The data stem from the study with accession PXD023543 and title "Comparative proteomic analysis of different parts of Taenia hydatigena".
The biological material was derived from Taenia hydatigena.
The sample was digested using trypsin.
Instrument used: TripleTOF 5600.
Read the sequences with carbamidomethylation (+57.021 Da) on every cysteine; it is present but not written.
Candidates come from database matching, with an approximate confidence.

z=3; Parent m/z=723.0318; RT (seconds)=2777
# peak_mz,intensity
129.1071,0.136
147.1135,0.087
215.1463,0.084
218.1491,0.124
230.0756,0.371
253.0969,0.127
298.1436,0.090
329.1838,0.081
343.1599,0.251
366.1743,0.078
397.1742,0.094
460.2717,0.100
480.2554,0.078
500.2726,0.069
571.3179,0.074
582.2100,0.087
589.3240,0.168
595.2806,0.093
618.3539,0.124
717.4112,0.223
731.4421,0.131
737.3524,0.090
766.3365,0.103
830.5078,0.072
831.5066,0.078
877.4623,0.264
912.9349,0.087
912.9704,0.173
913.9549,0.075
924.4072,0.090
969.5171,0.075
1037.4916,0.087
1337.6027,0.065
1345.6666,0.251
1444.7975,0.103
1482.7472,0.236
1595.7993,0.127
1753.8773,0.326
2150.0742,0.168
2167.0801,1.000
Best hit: DNLASALHDAEEALKELEAK
Probability correct: 0.99
PTMs: none
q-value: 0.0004
Source protein: Paramyosin (TcWFU_010237, A0ABR4QU26)
Precursor neutral mass: 2166.074 Da
Residues the ladder does not order: D1-N2, S5-A6, D9-A13, L17-E18
Peaks accounted for: 147.1135: y1 | 218.1491: y2 | 230.0756: b2 | 329.1838: y3-H2O | 343.1599: b3 | 366.1743: internal LHD | 397.1742: b4-NH3 | 460.2717: y4 | 500.2726: internal KELE | 571.3179: y5-H2O | 589.3240: y5 | 717.4112: y6 | 830.5078: y7 | 877.4623: y16++ | 912.9704: y17++ | 969.5171: y18++ | 1337.6027: b13 | 1345.6666: y12 | 1482.7472: y13 | 1595.7993: y14 | 1753.8773: y16 | 2167.0801: prec